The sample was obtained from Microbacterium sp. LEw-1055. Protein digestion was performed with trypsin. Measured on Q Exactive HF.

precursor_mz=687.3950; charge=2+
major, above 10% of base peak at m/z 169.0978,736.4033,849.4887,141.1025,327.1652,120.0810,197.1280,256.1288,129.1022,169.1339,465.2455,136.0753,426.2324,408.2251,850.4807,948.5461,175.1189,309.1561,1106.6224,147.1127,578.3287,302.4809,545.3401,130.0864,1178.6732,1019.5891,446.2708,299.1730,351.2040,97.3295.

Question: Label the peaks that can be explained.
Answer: immonium F (120.08), y1-H2O (129.10), y1-NH3 (130.09), internal PA-CO (141.10), y1 (147.11), internal PA (169.10), a2 (169.13), b2 (197.13), internal PAS (256.13), internal PASA (327.17), y3 (351.20), y4 (408.23), b5 (426.23), y5 (465.25), y6 (578.33), y8 (736.40), y9 (849.49), y10 (948.55), y11 (1019.59), y12 (1106.62)

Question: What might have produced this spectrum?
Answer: VPASAVLGTLGGGFK
Confidence: 99%